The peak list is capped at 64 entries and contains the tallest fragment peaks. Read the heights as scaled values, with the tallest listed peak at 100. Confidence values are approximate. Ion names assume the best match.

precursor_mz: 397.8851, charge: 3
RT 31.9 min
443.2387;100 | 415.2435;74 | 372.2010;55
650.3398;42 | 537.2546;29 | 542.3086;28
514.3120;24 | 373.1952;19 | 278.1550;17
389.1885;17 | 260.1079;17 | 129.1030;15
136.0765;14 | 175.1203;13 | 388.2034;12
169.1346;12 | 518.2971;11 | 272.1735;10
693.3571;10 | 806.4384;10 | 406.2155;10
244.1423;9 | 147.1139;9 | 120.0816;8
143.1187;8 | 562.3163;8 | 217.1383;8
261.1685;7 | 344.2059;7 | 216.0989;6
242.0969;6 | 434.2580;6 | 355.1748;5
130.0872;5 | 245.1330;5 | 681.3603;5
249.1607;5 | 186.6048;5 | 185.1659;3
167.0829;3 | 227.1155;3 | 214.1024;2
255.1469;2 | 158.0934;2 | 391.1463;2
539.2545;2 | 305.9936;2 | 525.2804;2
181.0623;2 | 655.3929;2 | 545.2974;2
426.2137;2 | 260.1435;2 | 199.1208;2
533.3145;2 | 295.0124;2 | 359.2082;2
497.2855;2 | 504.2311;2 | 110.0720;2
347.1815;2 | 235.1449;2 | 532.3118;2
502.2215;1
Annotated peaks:
147.1139: y1
278.1550: y2
406.2155: y3
537.2546: y4
650.3398: y5
244.1423: b2
372.2010: b3
186.6048: b3++
443.2387: b4
542.3086: b5
655.3929: b6
129.1030: y1-H2O
130.0872: y1-NH3
260.1435: y2-H2O
388.2034: y3-H2O
389.1885: y3-NH3
227.1155: b2-NH3
355.1748: b3-NH3
426.2137: b4-NH3
525.2804: b5-NH3
344.2059: a3
415.2435: a4
514.3120: a5
216.0989: SQ internal
217.1383: LM-CO internal
245.1330: LM internal
260.1079: MQ internal
373.1952: LMQ internal
391.1463: MQM internal
504.2311: LMQM internal
Top hit: RSQAVLMQMK
Estimated confidence: 99%
PTMs: none; Chemical formula: C49H90N16O14S2; Calculated mass: 1190.6264 Da; Error: +5.9 ppm; Explained intensity: 76%; Backbone bonds with an ion: 8 of 9; Protein match: Leucine-rich repeat-containing protein 15 (LRRC15, Q8TF66); Taxon: Homo sapiens; Observed mass: 1190.633 Da; Stretches of unproven order: R1-S2

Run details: The sample material stems from Homo sapiens. Digestion enzyme: trypsin. Fragmentation technique: HCD.